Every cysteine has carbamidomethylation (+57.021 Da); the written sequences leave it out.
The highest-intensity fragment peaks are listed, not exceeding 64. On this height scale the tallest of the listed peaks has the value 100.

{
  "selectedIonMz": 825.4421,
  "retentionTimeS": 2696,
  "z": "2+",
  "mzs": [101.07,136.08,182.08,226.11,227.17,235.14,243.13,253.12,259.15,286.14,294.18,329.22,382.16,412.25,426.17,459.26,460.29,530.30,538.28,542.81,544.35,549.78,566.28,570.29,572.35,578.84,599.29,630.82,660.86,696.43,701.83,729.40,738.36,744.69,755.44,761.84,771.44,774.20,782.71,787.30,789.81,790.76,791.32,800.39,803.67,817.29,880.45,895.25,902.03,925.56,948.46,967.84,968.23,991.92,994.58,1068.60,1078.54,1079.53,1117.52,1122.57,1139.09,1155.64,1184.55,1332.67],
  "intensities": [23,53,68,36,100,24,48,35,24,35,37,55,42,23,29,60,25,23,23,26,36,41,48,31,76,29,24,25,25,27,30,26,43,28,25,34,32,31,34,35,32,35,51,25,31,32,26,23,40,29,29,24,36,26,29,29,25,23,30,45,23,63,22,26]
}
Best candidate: IITMLPTSINAIEAY
Estimated confidence: 99%
Alternatives: none
PTMs: none; Formula: C75H124N16O23S; Precursor error: -3.0 ppm; Explained intensity: 31%; Backbone bonds with an ion: 9 of 14; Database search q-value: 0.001; Taxon: Homo sapiens; Observed mass: 1648.870 Da; Peptide ends: one end was not made by the enzyme; Residues whose order the peaks leave open: T3-M4, P6-T7, S8-N10
Identified fragments:
182.08  y1
253.12  y2
382.16  y3
566.28  y5
880.45  y8
1078.54  y10
227.17  b2
459.26  b4
572.35  b5
1155.64  b11
544.35  a5
286.14  internal-PTS
412.25  internal-INAI
136.08  Imm-Y

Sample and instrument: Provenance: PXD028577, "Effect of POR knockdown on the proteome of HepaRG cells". The sample was sourced from Homo sapiens. Recorded for this sample: strain: HepaRG; material: differentiated HepaRG cells; genotype: vector control. Enzyme used for proteolysis: trypsin. Which instrument? 6550 iFunnel Q-TOF LC/MS.